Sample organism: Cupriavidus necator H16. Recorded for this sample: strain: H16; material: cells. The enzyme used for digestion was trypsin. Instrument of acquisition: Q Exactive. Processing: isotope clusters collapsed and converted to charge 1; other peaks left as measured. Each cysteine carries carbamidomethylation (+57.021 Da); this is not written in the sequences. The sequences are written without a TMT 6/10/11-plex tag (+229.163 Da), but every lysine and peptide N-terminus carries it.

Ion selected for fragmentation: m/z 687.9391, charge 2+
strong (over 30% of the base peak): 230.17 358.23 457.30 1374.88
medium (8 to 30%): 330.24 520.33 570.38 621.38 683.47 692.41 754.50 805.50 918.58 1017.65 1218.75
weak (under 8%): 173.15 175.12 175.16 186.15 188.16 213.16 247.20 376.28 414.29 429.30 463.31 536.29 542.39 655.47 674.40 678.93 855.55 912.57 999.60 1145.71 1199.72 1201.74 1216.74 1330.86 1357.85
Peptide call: QVIIATGSK (confidence 0.99)
Modifications: only the fixed ones; Intensity explained: 86%; Backbone bonds with an ion: 8 of 8; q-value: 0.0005; Protein: Dihydrolipoyl dehydrogenase (odhL, P52992); Protein positions: 147-155; Precursor neutral mass: 1373.864 Da; Order not fixed by the main ion series: none
Labelled peaks:
213.16  int VI
230.17  intact tag
330.24  a1
358.23  b1
376.28  y1
429.30  a2
457.30  b2
463.31  y2
520.33  y3
542.39  a3
570.38  b3
621.38  y4
655.47  a4
674.40  y5-H2O
678.93  parent-H2O^2
683.47  b4
692.41  y5
754.50  b5
805.50  y6
855.55  b6
912.57  b7
918.58  y7
999.60  b8
1017.65  y8
1374.88  parent